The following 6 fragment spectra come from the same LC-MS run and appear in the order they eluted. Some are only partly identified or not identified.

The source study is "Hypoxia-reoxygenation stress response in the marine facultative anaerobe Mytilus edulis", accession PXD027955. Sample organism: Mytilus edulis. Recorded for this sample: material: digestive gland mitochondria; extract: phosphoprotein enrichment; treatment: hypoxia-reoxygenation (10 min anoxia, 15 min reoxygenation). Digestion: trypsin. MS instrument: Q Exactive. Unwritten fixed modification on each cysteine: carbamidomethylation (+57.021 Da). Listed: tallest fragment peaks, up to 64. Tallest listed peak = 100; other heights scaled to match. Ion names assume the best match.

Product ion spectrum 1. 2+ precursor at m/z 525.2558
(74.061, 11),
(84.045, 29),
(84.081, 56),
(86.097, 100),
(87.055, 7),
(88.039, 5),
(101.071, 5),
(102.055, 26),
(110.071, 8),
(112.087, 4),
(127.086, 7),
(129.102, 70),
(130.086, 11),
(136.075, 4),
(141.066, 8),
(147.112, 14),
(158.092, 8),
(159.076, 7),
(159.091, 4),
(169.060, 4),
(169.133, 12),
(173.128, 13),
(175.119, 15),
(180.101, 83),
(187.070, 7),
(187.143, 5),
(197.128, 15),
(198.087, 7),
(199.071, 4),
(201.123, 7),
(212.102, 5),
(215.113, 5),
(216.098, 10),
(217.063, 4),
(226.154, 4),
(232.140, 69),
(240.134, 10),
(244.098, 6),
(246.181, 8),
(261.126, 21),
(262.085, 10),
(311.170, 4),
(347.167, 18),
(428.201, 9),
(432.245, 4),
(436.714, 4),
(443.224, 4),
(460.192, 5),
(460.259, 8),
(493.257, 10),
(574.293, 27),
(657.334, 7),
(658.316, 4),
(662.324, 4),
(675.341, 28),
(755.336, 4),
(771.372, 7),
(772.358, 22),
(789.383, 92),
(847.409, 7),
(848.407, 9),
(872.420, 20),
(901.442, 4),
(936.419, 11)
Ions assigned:
175.119 → y1 +R
574.293 → y5
789.383 → y7 +QS
158.092 → y1-NH3
771.372 → y7-H2O
772.358 → y7-NH3
74.061 → a1
84.045 → Imm-Q-NH3
86.097 → Imm-L/I
87.055 → Imm-N
88.039 → Imm-D
101.071 → Imm-Q
112.087 → Imm-R-NH3
Likeliest peptide: TTGQSGNIDR at M+1
Chance of being right: 45%
Not ruled out: TGTQSGNIDR at M+1 [15%]
The peaks leave doubt about the order of one residue pair.

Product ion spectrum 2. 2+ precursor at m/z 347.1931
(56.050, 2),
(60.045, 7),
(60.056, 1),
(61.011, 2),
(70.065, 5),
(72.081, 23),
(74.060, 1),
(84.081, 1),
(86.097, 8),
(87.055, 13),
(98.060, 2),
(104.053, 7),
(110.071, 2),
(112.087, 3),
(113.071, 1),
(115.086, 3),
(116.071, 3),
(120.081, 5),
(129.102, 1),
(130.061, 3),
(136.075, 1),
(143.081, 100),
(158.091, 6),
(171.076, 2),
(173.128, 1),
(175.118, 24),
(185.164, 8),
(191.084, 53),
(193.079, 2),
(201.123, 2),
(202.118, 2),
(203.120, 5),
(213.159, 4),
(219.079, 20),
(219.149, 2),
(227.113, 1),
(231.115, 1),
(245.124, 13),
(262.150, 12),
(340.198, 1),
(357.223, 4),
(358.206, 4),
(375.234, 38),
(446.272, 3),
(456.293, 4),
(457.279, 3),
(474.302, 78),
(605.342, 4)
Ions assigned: no ion series assigned
Likeliest peptide: no peptide assigned

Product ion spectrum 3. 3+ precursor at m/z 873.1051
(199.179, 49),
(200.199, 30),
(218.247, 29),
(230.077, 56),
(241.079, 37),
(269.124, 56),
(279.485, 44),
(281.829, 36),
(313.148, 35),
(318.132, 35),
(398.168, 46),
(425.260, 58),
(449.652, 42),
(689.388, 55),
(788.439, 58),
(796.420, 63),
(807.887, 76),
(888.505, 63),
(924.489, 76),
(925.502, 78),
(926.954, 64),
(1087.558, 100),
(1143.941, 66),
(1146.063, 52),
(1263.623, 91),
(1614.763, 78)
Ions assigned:
425.260 → y3 +HLR
796.420 → y6 +EEI
924.489 → y7 +Q
1087.558 → y8 +Y
888.505 → b7
269.124 → PGN internal
398.168 → PGNE internal
Likeliest peptide: KIIYEQIDPGNEEYQEEIHLR at M+1
Chance of being right: 90%
Not ruled out: none close

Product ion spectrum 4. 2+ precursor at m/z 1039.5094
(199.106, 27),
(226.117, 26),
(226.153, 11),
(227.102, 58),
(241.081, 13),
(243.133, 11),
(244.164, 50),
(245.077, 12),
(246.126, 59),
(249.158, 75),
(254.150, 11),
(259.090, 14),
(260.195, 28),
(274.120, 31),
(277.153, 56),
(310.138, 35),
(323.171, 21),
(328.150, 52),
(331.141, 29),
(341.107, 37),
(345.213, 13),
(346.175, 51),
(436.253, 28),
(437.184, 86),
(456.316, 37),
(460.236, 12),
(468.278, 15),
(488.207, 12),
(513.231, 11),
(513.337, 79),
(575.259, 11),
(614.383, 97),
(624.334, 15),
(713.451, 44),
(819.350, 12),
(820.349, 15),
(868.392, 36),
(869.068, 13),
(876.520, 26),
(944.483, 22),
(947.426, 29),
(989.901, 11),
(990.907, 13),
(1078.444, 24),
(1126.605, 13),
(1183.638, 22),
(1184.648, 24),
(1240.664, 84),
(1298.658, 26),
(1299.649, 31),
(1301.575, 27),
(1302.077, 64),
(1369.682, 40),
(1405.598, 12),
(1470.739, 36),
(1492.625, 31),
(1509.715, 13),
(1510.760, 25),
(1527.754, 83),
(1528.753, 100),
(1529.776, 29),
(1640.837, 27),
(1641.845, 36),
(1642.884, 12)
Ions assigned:
260.195 → y2 +LK
456.316 → y4 +PV
513.337 → y5 +G
614.383 → y6 +T
713.451 → y7 +V
876.520 → y8 +Y
1126.605 → y10 +SY
1183.638 → y11 +G
1240.664 → y12 +G
1369.682 → y13 +E
1470.739 → y14 +T
1527.754 → y15 +G
1640.837 → y16 +L
277.153 → b2 +YL
437.184 → b3 +C
249.158 → a2
246.126 → LC-CO internal
254.150 → GPV internal
274.120 → LC internal
331.141 → CLG internal
513.231 → SYYV internal
1184.648 → y11 iso1
1528.753 → y15 iso1
1641.845 → y16 iso1
Likeliest peptide: YLCLGTEGGSYYVTGPVLK at M+1
Chance of being right: 90%
Not ruled out: none close

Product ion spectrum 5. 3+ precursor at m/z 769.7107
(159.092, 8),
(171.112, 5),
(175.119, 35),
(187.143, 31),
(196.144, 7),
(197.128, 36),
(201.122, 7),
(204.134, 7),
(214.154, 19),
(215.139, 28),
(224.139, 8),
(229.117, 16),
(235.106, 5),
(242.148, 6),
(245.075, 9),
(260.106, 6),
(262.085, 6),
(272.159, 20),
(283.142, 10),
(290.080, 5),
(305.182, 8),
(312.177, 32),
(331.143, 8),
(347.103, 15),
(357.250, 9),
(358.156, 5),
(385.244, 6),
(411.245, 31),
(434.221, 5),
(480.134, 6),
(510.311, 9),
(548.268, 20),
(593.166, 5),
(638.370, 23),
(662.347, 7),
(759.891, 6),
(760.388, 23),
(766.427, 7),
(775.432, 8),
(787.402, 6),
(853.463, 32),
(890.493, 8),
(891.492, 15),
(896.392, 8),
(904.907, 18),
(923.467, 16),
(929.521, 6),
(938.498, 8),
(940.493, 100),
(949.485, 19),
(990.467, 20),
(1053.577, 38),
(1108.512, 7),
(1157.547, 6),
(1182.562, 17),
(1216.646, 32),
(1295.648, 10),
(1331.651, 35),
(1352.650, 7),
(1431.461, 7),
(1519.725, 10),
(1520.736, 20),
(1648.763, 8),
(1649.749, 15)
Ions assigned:
175.119 → y1 +R
312.177 → y2 +H
411.245 → y3 +V
510.311 → y4 +V
638.370 → y5 +Q
766.427 → y6 +Q
853.463 → y7 +S
940.493 → y8 +S
1053.577 → y9 +L
1216.646 → y10 +Y
1331.651 → y11 +D
1519.725 → y13 +GM
1648.763 → y14 +E
904.907 → y15 2+ +C
215.139 → b2 +IT
385.244 → b4 +LG
787.402 → b7 +ICE
923.467 → y8-NH3
896.392 → y15-NH3 2+
197.128 → b2-H2O
187.143 → a2
357.250 → a4
171.112 → LG internal
201.122 → LS internal
262.085 → CE-CO internal
272.159 → TLG internal
290.080 → CE internal
331.143 → GIC internal
347.103 → CEG internal
1520.736 → y13 iso1
Likeliest peptide: ITLGICEGMDYLSSQQVVHR at M+1
Chance of being right: 99%
Not ruled out: none close

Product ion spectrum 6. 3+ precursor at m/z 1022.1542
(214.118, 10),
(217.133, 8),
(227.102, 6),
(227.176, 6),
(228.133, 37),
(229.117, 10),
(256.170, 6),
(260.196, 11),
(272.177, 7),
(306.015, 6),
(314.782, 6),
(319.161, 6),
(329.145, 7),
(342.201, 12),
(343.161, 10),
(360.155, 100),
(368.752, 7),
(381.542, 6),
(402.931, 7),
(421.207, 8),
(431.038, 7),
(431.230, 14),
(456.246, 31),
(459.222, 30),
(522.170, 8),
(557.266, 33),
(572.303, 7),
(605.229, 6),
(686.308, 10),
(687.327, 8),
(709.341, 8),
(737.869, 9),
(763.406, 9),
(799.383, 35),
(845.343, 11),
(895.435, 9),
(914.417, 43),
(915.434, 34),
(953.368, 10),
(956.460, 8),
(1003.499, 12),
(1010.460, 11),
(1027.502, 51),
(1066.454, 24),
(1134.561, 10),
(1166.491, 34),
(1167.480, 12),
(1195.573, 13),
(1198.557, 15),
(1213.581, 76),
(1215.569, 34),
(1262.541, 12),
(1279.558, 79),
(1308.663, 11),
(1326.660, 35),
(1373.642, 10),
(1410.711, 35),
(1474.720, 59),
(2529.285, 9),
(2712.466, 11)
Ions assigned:
319.161 → y3 +DGK
557.266 → y5 +HT
686.308 → y6 +E
914.417 → y8 +DI
1027.502 → y9 +L
1213.581 → y10 +W
1326.660 → y11 +I
214.118 → b2 +NV
329.145 → b3 +D
1279.558 → b11
1195.573 → y10-H2O
1308.663 → y11-H2O
1262.541 → b11-NH3
229.117 → DI internal
342.201 → LDI internal
360.155 → PFD internal
459.222 → PFDV internal
572.303 → PFDVI internal
Likeliest peptide: NVDANM(ox)DKFDIPFDVIWLDIEHTDGK at M+1
Chance of being right: 90%
Not ruled out: none close